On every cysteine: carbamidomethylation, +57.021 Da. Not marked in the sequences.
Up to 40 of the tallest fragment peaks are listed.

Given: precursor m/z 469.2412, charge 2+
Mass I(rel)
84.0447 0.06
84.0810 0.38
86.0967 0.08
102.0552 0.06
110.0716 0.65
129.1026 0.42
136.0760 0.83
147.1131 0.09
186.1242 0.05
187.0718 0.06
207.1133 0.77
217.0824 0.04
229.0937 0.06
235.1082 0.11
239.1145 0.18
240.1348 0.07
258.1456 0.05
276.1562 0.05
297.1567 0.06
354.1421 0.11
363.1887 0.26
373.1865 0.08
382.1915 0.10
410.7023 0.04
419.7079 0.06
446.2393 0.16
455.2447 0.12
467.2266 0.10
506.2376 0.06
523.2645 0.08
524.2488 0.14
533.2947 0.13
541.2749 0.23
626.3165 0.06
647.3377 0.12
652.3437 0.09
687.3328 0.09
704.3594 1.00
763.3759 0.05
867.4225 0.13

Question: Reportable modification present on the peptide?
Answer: Yes, it is modified: cyclisation to pyroglutamate on the N-terminus.

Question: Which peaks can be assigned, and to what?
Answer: 84.0447 (a1), 84.0810 (imm(K-NH3)), 86.0967 (imm(L/I)), 102.0552 (imm(E)), 110.0716 (imm(H)), 129.1026 (y1-H2O), 147.1131 (y1), 258.1456 (y5-H2O^2), 363.1887 (y3), 533.2947 (y5), 687.3328 (b6-NH3), 704.3594 (b6)

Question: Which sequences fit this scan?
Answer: [Glu->pyro-Glu]-EHRGLESK - good, 90%

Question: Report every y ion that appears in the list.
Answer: y1, y3 and y5.

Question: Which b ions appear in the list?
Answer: b6.

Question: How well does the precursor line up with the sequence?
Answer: m/z (calc) = 469.2461; error = -10.5 ppm.

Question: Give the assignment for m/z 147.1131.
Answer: m/z 147.1131 is y1: the last residue (K), charge 1+.